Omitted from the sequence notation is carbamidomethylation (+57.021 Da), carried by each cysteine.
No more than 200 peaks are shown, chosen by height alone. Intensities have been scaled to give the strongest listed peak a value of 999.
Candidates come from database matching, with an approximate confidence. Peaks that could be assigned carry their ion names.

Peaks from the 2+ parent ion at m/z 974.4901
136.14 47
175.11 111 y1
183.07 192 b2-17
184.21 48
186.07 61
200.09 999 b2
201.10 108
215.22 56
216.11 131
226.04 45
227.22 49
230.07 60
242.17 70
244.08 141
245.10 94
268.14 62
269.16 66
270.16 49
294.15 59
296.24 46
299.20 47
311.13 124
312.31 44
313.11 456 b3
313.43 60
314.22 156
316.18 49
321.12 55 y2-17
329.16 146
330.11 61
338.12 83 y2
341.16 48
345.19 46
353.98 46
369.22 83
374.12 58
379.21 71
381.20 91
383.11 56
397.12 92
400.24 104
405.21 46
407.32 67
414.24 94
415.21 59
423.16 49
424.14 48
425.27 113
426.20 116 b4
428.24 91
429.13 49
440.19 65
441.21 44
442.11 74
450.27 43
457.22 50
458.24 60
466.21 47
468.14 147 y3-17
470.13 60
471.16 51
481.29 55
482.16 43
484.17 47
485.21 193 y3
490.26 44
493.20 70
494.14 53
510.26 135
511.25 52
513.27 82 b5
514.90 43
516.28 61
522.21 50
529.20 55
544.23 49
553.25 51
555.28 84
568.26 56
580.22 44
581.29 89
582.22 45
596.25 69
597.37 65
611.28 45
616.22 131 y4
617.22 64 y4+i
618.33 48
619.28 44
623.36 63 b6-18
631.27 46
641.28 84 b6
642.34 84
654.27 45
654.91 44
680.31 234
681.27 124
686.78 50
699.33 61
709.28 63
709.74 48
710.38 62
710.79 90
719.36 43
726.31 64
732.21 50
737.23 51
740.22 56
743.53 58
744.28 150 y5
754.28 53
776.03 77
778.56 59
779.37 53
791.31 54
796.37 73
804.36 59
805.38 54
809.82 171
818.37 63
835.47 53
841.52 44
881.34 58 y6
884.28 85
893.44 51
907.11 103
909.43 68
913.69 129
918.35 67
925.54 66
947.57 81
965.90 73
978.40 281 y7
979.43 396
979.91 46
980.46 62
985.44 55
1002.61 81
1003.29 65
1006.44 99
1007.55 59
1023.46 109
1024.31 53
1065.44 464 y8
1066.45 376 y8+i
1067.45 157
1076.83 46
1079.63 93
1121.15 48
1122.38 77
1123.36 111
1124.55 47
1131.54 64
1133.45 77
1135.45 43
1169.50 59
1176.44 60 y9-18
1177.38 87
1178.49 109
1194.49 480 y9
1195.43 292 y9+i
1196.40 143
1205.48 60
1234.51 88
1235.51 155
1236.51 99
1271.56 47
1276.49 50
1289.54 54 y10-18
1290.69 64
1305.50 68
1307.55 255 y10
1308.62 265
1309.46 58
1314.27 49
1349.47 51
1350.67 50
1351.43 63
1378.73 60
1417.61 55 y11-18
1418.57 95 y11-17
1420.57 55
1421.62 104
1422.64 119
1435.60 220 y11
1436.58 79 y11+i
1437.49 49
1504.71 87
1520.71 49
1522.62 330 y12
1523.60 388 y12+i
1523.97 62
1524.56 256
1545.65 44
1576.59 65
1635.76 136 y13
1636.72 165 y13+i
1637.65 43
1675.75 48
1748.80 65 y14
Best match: AQIISQLESPHQMFYR (high, 99%)
Mods: none
Calculated mass: 1946.9673 Da
Precursor mass error: -0.8 ppm
Explained intensity: 36%
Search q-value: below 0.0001
Protein match: Uncharacterized protein (Tery_4593, Q10W05)
Location: 149-164
Neutral mass: 1946.966 Da
Order not shown by the fragments: A1-Q2

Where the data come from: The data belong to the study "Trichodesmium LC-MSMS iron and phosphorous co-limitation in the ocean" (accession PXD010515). Taxonomy: Trichodesmium erythraeum IMS101. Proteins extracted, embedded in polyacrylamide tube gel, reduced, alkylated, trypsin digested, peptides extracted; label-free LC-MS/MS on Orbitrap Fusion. The sample: strain: IMS101. Digestion was done with trypsin. MS instrument: Orbitrap Fusion. Fragment m/z values are accurate only to about 0.5.